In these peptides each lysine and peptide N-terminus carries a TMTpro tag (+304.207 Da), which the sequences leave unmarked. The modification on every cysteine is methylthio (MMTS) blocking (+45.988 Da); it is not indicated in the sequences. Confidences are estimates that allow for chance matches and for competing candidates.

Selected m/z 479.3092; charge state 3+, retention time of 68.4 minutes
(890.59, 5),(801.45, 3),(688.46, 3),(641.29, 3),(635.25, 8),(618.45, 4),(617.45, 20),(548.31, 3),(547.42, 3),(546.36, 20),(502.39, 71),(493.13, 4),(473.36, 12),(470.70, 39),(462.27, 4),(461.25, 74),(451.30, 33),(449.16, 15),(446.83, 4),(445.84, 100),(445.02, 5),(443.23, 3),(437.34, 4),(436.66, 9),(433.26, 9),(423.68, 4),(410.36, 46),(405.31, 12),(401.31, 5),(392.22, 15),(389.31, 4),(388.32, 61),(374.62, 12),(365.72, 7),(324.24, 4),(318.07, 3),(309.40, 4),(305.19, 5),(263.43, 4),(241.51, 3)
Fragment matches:
- y1, 451.30
- y5, 890.59
- y5++, 445.84
- y6++, 502.39
- b2, 433.26
- b3, 546.36
- b4++, 324.24
- b5++, 388.32
- b6++, 436.66
- a2, 405.31
- precursor-H2O+++, 473.36
Ranking:
1) GAITQPLK (very likely)
Modifications: only the fixed ones
Monoisotopic mass: 1434.9055 Da
Mass error: +0.2 ppm
Share of listed intensity explained: 52%
Backbone bonds with an ion: 6 of 7
Species: Homo sapiens

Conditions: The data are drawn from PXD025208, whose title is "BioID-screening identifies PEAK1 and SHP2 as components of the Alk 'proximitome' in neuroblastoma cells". Sampled organism(s): Homo sapiens. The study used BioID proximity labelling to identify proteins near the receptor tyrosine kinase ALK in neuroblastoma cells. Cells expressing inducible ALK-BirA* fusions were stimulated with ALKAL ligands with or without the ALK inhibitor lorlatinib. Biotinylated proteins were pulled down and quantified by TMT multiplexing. Sample conditions: strain: neuroblastoma cell line expressing inducible ALK-BirA*; material: cells; extract: streptavidin pull-down of biotinylated proteins. The sample was digested using trypsin. Note that the data were acquired on Orbitrap Fusion Lumos with CID fragmentation. Fragments were measured at unit resolution, so match them within 0.5 m/z.